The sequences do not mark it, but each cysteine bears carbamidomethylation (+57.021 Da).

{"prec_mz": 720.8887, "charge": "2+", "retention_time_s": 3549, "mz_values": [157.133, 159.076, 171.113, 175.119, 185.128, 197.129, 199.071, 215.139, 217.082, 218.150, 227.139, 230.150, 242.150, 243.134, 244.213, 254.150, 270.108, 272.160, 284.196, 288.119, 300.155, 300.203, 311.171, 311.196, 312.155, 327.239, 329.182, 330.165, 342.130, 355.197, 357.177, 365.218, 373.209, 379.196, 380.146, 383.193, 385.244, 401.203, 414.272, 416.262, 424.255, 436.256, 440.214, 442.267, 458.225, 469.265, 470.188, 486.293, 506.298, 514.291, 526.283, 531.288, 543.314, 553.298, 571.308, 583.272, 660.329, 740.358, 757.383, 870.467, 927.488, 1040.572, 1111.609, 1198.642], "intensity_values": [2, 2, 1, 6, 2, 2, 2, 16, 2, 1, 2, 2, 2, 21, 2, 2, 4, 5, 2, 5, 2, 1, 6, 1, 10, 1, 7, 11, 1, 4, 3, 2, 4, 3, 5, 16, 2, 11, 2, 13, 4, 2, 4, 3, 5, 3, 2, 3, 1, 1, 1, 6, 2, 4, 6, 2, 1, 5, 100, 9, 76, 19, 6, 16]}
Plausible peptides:
1. LESAIGIPEDQIR (0.99)
Modifications: none
Formula: C62H105N17O22
Theoretical neutral mass: 1439.7620 Da
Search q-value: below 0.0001
Order not fixed by the main ion series: L1-E2, Q11-I12
Annotation:
ion	m/z
int AI-CO	157.133
int SA	159.076
int IG	171.113
y1	175.119
int AI	185.128
int ES-H2O	199.071
a2	215.139
int ES	217.082
int QI	242.150
b2	243.134
int SAI-H2O	254.150
int ESA-H2O	270.108
int SAI	272.160
int IGI	284.196
int ESA	288.119
b3-H2O	312.155
int SAIG	329.182
b3	330.165
int PED	342.130
int DQI	357.177
a4	373.209
y6^2+	379.196
b4-H2O	383.193
b4	401.203
y3	416.262
int PEDQ	470.188
a5	486.293
b5	514.291
y4	531.288
a6	543.314
b6-H2O	553.298
b6	571.308
int PEDQI	583.272
y5	660.329
y6-NH3	740.358
y6	757.383
y7	870.467
y8	927.488
y9	1040.572
y10	1111.609
y11	1198.642

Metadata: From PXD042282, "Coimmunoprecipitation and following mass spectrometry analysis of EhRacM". The sample is from Entamoeba histolytica HM-1:IMSS. Recorded for this sample: strain: HM-1:IMSS; material: trophozoites; genotype: HA-EhRacM overexpression; treatment: DSP crosslinking; medium: BIS medium; extract: anti-HA co-immunoprecipitation eluate. Cleaved with trypsin. Measurements were performed with Orbitrap Fusion Lumos as the instrument.